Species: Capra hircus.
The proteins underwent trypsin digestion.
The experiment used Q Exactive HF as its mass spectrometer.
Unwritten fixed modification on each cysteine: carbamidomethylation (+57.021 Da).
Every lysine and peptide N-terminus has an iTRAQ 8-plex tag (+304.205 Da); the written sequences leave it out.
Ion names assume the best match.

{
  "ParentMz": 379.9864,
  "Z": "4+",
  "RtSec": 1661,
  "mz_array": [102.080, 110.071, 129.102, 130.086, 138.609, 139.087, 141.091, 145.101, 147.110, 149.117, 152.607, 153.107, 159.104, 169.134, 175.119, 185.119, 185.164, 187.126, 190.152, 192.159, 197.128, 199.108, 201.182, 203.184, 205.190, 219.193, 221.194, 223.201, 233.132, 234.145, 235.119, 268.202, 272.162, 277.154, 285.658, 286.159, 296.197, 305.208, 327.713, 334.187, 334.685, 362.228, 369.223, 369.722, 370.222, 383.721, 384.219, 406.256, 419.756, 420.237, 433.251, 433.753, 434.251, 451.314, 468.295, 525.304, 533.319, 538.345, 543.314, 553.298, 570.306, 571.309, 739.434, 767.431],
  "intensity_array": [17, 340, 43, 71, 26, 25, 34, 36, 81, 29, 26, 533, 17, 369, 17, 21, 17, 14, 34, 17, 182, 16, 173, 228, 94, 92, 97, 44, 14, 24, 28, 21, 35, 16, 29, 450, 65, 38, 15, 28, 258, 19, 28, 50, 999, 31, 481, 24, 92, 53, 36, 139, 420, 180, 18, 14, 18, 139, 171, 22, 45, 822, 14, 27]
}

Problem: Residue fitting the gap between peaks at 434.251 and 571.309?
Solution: Spacing 137.058 -> histidine (H), residue mass 137.059.

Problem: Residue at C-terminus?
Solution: K = lysine.

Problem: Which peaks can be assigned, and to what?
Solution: 451.31: y(1) +K, 538.35: y(2) +S, 434.25: b(1) +E, 571.31: b(2) +H, 286.16: b(2)^2+, 334.69: b(3)^2+ +P, 767.43: b(4) +V, 384.22: b(4)^2+, 433.75: b(5)^2+ +V, 553.30: b(2)-H2O, 277.15: b(2)-H2O^2+, 406.26: a(1), 543.31: a(2), 739.43: a(4), 169.13: internal-PV-CO, 197.13: internal-PV, 235.12: internal-HP, 296.20: internal-PVV, 334.19: internal-HPV, 433.25: internal-HPVV, 110.07: Imm-H, 305.21: intact tag

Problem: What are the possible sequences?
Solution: EHPVVISK, probability 99%

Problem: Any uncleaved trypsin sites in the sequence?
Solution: Zero missed sites.

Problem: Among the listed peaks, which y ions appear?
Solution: y1 and y2.

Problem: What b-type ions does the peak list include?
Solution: b1, b2, b3, b4 and b5.